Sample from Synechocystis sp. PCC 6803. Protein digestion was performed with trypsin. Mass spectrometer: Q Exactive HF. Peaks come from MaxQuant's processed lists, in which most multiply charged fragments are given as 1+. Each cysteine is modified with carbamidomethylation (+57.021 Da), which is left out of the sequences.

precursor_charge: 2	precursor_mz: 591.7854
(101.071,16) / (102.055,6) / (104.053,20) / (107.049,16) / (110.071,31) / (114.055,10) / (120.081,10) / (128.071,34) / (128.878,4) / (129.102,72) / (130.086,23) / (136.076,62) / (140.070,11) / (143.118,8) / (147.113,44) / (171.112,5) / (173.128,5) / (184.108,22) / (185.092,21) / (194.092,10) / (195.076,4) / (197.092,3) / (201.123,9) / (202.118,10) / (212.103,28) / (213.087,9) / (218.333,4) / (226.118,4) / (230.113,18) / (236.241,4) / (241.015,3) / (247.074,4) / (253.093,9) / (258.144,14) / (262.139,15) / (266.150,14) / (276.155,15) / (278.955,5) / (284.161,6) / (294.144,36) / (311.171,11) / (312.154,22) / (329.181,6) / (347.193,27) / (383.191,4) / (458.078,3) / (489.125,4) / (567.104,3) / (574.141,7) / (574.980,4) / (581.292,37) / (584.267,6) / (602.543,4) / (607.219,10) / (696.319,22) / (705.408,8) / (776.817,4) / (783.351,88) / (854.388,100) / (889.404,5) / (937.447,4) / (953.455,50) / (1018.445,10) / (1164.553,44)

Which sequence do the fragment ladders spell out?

Neutral mass 1181.556 Da (precursor m/z 591.7854, 2+).

y series, read from the C-terminus, beginning at water plus a proton (19.018):
y1 147.113: +128.095 = K
y2 276.155: +129.042 = E
y3 347.193: +71.038 = A
y5 581.292: +234.099 = a gap that may be A + Y, or F + S, or H + P (this step gives no order)
y6 696.319: +115.027 = D
y7 783.351: +87.032 = S
y8 854.388: +71.037 = A
y9 953.455: +99.067 = V
Last y ion to MH+: 229.11 = a gap that may be Q + T (this step gives no order)

In the b series, reading runs from the N-terminus and begins at a proton (1.007):
b2 230.113: +229.106 = a gap that may be Q + T (this step gives no order)
b3 329.181: +99.068 = V

Result: [gap 229.106]VASD[gap 234.099]AEK, incomplete where a mass is shown.

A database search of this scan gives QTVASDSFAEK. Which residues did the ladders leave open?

QT accounts for the 229.106 gap (calc. 229.106).
SF accounts for the 234.099 gap (calc. 234.100).
Its calculated mass is 1181.556 Da, and the precursor gives 1181.556.

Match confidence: firm
What each peak is:
y8+	854.388
y7+	783.351
y1-H2O+	129.102
y9+	953.455
y1+	147.113
y5+	581.292
b2-H2O+	212.103
y3+	347.193
y1-NH3+	130.086
y6+	696.319
b3-NH3+	312.154
b2+	230.113
a1+	101.071
y2+	276.155
y2-H2O+	258.144
b3-H2O+	311.171
a2+	202.118
b10-H2O+	1018.445
immonium F	120.081
int. TV	201.123
b2-NH3+	213.087
int. VA-CO	143.118
immonium E	102.055
b3+	329.181
b6-H2O+	584.267
int. TV-CO	173.128
b9-H2O+	889.404
int. VA	171.112
b4-NH3+	383.191